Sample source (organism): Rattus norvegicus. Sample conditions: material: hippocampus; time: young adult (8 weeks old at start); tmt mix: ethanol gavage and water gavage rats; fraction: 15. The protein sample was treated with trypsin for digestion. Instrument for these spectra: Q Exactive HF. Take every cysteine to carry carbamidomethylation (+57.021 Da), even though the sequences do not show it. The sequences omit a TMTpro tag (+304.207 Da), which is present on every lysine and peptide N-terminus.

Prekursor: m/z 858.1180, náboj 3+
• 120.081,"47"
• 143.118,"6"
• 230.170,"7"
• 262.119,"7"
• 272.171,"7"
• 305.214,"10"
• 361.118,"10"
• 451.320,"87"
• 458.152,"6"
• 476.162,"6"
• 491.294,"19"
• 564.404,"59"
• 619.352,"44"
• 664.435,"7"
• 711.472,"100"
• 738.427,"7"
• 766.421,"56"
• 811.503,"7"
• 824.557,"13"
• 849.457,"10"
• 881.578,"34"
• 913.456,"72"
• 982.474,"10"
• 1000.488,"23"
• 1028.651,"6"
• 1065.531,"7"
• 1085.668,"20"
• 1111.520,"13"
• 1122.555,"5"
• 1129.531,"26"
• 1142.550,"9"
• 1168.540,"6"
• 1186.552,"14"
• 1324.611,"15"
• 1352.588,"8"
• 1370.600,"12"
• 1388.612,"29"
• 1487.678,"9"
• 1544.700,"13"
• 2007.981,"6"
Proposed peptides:
1. WQFM[Oxidation]SEGSDVGFGIFLK (99%)
Share of listed intensity explained: 91%
Backbone bonds with an ion: 15 of 16
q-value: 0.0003
Source protein: SEC14-like protein 2 (Sec14l2, Q99MS0)
Organism: Rattus norvegicus
Order taken from the database: S8-D9
Peak assignments:
  120.081 imm(F)
  262.119 GFG internal
  305.214 whole tag
  451.320 y1
  491.294 b1
  564.404 y2
  619.352 b2
  711.472 y3
  738.427 a3
  766.421 b3
  824.557 y4
  849.457 b4-64
  881.578 y5
  913.456 b4
  982.474 b5-18
  1000.488 b5
  1028.651 y6
  1065.531 b6-64
  1085.668 y7
  1111.520 b6-18
  1122.555 b7-64
  1129.531 b6
  1168.540 b7-18
  1186.552 b7
  1324.611 b9-64
  1370.600 b9-18
  1388.612 b9
  1487.678 b10
  1544.700 b11